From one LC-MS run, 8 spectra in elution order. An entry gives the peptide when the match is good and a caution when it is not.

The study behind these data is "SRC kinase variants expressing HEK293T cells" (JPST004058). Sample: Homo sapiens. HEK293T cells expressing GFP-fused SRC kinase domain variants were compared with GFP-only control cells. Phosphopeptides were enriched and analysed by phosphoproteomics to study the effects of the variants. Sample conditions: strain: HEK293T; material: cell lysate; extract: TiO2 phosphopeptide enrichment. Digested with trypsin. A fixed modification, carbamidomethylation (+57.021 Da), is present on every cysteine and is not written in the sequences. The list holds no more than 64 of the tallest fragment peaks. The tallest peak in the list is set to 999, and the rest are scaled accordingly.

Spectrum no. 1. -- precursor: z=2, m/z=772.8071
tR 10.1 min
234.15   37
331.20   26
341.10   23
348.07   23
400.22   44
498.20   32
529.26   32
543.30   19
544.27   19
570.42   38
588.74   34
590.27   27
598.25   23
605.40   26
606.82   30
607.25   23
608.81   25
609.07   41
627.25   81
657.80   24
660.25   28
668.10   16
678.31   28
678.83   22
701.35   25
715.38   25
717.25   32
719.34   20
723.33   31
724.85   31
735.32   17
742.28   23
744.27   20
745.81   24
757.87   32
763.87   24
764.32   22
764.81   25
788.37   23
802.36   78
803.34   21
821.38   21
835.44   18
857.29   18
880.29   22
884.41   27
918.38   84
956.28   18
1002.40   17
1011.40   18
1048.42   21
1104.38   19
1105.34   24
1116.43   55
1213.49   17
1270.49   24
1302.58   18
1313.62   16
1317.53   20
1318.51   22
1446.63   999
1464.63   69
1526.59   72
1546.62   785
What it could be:
1) RTCGVNDDES[Phospho]PSK (0.90)
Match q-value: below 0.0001
Species: Homo sapiens
Observed mass: 1543.600 Da
Interpreted peaks: y2 = 234.15, y3 = 331.20, y4-H3PO4 = 400.22, y4 = 498.20, y5-H3PO4 = 529.26, b11-H3PO4^2 = 607.25, y5 = 627.25, b7 = 803.34, y7 = 857.29, b8 = 918.38, b10-H3PO4 = 1116.43, b11-H3PO4 = 1213.49

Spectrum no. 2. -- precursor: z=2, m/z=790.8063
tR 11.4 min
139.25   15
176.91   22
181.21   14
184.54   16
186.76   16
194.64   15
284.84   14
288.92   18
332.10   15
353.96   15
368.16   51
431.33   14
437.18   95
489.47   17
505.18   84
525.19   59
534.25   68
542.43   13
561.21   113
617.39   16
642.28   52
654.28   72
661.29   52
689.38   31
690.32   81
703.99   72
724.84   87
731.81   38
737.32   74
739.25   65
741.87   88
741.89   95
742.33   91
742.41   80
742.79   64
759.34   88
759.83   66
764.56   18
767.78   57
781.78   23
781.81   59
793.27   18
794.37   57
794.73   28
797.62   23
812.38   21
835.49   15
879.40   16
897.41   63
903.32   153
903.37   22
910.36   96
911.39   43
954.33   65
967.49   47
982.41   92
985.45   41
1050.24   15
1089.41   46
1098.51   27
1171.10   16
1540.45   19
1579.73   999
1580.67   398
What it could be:
1) SSSETSVHCTSY[Phospho]R (0.85)
Species: Homo sapiens
Observed mass: 1579.598 Da
Interpreted peaks: y3 = 505.18, b6-H2O = 561.21, precursor-H2O^2 = 781.81, y6 = 903.32, y8 = 1089.41

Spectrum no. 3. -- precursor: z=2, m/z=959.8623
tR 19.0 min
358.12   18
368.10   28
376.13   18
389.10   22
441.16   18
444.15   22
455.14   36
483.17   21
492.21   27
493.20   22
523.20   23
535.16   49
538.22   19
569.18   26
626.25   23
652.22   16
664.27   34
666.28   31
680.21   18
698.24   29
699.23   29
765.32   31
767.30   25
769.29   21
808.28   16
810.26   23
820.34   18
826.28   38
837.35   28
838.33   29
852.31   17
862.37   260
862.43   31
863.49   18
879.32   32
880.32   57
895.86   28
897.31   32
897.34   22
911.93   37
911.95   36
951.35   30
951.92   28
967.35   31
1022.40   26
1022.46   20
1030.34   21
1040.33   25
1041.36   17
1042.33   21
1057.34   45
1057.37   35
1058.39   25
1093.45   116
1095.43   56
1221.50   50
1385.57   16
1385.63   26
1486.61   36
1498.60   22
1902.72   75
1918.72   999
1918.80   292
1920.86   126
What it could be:
1) ENCMYQACPTQDCNK (0.99)
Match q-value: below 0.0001
Species: Homo sapiens
Observed mass: 1917.710 Da
Interpreted peaks: a3 = 376.13, int CMY = 455.14, int YQAC = 523.20, b4 = 535.16, y9-H2O^2 = 538.22, int NCMY = 569.18, y5 = 664.27, b5-H2O = 680.21, y6 = 765.32, b6-H2O = 808.28, b6 = 826.28, y13^2 = 838.33, y7 = 862.37, b7-H2O = 879.32, b7 = 897.31, precursor-NH3^2 = 951.35, y8 = 1022.40, b8-NH3 = 1040.33, b8 = 1057.34, y9 = 1093.45, y10 = 1221.50, precursor = 1918.72

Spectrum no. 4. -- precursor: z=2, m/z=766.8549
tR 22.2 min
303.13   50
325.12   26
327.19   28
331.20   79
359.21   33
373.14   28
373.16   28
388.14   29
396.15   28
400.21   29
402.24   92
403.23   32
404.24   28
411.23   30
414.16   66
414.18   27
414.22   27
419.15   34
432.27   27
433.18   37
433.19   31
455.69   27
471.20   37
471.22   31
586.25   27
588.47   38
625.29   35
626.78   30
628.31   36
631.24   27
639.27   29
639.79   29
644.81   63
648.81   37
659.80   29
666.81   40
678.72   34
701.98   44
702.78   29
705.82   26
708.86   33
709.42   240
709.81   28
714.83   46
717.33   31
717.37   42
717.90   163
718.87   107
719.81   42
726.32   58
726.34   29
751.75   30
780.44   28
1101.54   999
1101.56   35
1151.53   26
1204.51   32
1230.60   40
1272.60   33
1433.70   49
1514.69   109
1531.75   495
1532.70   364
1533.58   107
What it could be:
1) SNTEPQS[Phospho]PPIASPK (0.90)
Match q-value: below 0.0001
Species: Homo sapiens
Observed mass: 1531.695 Da
Interpreted peaks: b3 = 303.13, y3 = 331.20, b4-H2O = 414.16, b6-H2O = 639.27, y7 = 709.42, y13-NH3^2 = 714.83, b7-H3PO4 = 726.32, y10 = 1101.54, y11 = 1230.60, precursor = 1532.70

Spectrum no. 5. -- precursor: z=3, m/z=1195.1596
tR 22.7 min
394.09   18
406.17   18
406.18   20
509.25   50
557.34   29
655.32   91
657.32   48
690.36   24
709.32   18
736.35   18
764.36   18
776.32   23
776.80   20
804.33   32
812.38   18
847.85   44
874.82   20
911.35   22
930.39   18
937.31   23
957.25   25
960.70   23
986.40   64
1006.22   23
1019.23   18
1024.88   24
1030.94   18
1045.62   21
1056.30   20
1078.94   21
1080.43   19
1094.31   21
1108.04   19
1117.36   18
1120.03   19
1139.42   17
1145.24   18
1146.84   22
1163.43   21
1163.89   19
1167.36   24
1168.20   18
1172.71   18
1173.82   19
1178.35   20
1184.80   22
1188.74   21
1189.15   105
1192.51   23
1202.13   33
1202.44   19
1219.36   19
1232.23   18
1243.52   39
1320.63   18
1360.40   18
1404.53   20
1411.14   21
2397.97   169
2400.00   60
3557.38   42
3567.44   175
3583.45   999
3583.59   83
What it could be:
1) QGGYSQSNYNSPGSGQNYSGPPSSY[Phospho]QSSQGGYGR (0.20)
2) QGGYSQSNYNSPGSGQNY[Phospho]SGPPSSYQSSQGGYGR (0.10)
3) QGGYSQSNYNSPGSGQNYSGPPSSYQS[Phospho]SQGGYGR (0.05)
4) QGGYSQSNYNSPGSGQNYS[Phospho]GPPSSYQSSQGGYGR (0.05)
Same sequence; the site is what is uncertain.
Observed mass: 3582.457 Da
Interpreted peaks (first sequence): b4 = 406.17, y8^2 = 406.18, y5 = 509.25, y15^2 = 804.33, y16^2 = 847.85, y18^2 = 986.40, y20^2 = 1078.94, precursor-H2O^3 = 1189.15, y23 = 2397.97, precursor = 3583.45

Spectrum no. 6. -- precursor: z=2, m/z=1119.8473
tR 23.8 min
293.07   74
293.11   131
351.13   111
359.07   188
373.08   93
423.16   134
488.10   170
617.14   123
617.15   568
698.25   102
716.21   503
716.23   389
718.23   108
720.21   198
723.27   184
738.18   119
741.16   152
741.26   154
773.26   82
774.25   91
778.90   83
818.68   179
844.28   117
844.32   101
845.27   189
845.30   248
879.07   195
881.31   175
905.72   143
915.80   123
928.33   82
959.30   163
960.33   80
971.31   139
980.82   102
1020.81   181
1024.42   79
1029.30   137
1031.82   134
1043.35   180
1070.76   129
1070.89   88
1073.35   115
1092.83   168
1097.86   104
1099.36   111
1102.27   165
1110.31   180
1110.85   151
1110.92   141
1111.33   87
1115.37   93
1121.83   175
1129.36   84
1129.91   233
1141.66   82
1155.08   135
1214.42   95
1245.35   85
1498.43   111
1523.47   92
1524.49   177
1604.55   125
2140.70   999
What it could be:
1) DY[Phospho]EEVGADS[Phospho]ADGEDEGEEY (0.85)
2) DY[Phospho]EEVGADSADGEDEGEEY[Phospho] (0.05)
Same sequence; the site is what is uncertain.
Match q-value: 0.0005
Species: Homo sapiens
Observed mass: 2237.680 Da
Interpreted peaks (first sequence): y2-H2O = 293.11, b3 = 488.10, b4 = 617.15, b5 = 716.21, y6 = 741.26, b7 = 844.28, b8 = 959.30, b10-H3PO4 = 1099.36, precursor-H2O^2 = 1110.85, precursor-NH3^2 = 1111.33, b13 = 1498.43, y14 = 1523.47, y15-H2O = 1604.55

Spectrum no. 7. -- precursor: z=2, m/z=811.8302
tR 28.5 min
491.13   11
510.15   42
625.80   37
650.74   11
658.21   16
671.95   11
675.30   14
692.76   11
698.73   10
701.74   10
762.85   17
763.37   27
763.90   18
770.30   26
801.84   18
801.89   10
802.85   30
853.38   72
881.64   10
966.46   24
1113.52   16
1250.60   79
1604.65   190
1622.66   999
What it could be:
1) EY[Phospho]HFISTEEMTR (0.90)
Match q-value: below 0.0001
Species: Homo sapiens
Observed mass: 1621.646 Da
Interpreted peaks: b3 = 510.15, y10^2 = 625.80, precursor-H3PO4^2 = 762.85, b5 = 770.30, y7 = 853.38, y8 = 966.46, y9 = 1113.52, y10 = 1250.60

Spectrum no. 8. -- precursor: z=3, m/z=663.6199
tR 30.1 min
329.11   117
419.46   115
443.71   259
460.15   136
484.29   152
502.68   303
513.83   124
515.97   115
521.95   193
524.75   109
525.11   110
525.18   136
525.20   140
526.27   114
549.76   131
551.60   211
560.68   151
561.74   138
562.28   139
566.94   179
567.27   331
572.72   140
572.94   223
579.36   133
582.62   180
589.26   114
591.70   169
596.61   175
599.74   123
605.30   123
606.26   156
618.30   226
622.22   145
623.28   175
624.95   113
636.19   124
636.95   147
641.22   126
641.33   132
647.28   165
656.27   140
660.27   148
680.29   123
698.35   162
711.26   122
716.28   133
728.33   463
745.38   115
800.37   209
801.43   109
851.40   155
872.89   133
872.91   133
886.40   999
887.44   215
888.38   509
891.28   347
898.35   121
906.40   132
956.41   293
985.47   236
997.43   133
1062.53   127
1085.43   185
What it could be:
1) SSSM[Oxidation]SS[Phospho]IDLVSASDDVHR (0.35)
2) S[Phospho]SSM[Oxidation]SSIDLVSASDDVHR (0.20)
3) SSSM[Oxidation]S[Phospho]SIDLVSASDDVHR (0.10)
4) SSS[Phospho]M[Oxidation]SSIDLVSASDDVHR (0.10)
Same sequence; the site is what is uncertain.
Observed mass: 1987.838 Da
Interpreted peaks (first sequence): y8^2 = 443.71, y4 = 526.27, y13-H3PO4^2 = 698.35, y6 = 728.33, y8 = 886.40, b8 = 891.28, y9 = 985.47, b10-H2O = 1085.43